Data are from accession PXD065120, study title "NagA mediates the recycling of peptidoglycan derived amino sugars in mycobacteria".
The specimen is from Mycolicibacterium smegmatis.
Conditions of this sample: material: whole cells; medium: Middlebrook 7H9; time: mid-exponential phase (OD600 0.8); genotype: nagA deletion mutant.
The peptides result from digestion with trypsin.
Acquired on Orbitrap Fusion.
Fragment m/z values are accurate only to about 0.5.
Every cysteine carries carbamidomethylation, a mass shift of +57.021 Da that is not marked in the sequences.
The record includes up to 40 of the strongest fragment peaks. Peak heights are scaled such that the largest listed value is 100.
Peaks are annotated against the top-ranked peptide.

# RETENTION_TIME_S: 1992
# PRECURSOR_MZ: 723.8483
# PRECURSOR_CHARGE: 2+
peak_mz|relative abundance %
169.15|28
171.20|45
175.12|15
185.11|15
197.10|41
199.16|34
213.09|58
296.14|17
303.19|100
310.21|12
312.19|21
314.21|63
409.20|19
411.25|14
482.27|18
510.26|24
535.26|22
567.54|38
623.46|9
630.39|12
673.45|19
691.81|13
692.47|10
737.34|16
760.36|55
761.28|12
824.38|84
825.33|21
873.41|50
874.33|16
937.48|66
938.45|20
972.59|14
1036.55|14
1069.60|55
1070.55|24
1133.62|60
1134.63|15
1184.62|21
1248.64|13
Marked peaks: y1 175.12 | y2 303.19 | y6 737.34 | y7 824.38 | y8 937.48 | y9 1036.55 | y10 1133.62 | y10++ 567.54 | y11 1248.64 | y12++ 673.45 | b2 199.16 | b3 314.21 | b4 411.25 | b5 510.26 | b6 623.46 | b3-H2O 296.14 | b7-H2O 692.47 | a2 171.20 | a5 482.27 | y7 iso1 825.33 | y8 iso1 938.45 | y10 iso1 1134.63
Putative peptide: TPDPVISTM(ox)ADQR
Estimated probability: 99%
PTMs: oxidation on M9
Formula: C59H99N17O23S
Theoretical neutral mass: 1445.6820 Da
Bonds covered: 9 of 12
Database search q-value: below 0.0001
Source protein: CTP synthase (pyrG, A0QYQ7)
Position in protein: 424-436
Taxon: Mycolicibacterium smegmatis
Residues whose order the peaks leave open: T8-D11